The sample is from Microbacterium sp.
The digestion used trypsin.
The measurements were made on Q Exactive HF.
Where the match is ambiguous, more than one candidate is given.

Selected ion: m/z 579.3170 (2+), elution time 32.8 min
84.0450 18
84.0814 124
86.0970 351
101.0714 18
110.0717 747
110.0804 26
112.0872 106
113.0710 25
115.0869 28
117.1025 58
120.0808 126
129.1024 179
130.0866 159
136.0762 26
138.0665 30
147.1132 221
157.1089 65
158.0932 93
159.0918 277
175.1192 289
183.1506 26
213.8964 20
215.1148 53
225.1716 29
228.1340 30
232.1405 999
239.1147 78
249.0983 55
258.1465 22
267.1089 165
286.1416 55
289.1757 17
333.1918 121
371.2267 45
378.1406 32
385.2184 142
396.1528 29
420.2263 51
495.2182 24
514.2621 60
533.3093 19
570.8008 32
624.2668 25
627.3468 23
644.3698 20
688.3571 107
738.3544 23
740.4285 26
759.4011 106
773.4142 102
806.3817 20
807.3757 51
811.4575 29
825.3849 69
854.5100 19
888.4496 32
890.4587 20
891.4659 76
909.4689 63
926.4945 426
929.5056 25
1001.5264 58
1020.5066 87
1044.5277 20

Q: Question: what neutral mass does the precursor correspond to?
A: Take the m/z, subtract 1.00728, multiply what remains by 2, and you get 1156.619 Da.

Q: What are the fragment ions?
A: 84.0450 is imm(E-H2O), 86.0970 is imm(L/I), 112.0872 is imm(R-NH3), 157.1089 is y1-H2O, 158.0932 is y1-NH3, 175.1192 is y1, 215.1148 is y2-NH3, 232.1405 is y2, 385.2184 is b3, 514.2621 is b4, 570.8008 is precursor-NH3++, 627.3468 is b5, 644.3698 is y6, 740.4285 is b6, 773.4142 is y7, 888.4496 is y8, 909.4689 is b8-NH3, 926.4945 is b8, 1001.5264 is y9

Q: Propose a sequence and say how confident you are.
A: RIDELLADGR, probability 0.99
Another precursor seems to contribute: HEEVELSWK (2+, m/z 578.78): 147.1132 is y1, 267.1089 is b2, 333.1918 is y2, 396.1528 is b3, 420.2263 is y3, 495.2182 is b4, 533.3093 is y4, 624.2668 is b5, 890.4587 is y7